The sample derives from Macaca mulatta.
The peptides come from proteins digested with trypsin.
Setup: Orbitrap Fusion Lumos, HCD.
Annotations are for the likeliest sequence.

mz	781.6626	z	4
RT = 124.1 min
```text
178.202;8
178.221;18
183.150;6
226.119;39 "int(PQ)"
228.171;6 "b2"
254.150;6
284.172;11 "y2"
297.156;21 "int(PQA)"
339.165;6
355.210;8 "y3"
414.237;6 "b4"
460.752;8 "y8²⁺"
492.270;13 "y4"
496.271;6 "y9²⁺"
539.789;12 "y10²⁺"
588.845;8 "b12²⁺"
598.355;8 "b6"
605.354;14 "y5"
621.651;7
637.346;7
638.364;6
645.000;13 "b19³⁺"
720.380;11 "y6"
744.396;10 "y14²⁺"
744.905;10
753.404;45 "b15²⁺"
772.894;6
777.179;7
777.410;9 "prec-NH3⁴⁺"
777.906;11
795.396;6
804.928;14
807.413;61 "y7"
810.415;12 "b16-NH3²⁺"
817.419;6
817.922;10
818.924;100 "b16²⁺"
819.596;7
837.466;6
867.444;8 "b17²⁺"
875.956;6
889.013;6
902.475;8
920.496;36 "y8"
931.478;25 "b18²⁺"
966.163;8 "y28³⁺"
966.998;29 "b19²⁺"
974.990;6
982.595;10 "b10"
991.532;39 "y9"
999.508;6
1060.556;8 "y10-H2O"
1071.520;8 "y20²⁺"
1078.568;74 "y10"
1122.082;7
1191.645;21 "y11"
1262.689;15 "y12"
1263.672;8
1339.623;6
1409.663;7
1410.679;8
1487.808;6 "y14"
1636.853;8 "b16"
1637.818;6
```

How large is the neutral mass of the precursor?
3122.621 Da [(m/z − 1.00728) × 4].

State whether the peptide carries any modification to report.
No, there is none to report.

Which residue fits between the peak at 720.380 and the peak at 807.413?
The spacing of 87.033 matches serine (S), whose residue mass is 87.032.

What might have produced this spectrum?
KVADALTLAVGHVDDMPQALSALSDLHAHK (secure)

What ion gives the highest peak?
m/z 818.924 is due to b16²⁺, that is, the first 16 residues (KVADALTLAVGHVDDM), charge 2+.

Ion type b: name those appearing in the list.
b2, b4, b6, b10, b12, b15, b16, b17, b18 and b19.

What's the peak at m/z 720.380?
That's y6 at m/z 720.380, in other words the last 6 residues (DLHAHK), charge 1+.

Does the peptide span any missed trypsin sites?
1; cleavage was missed after K1.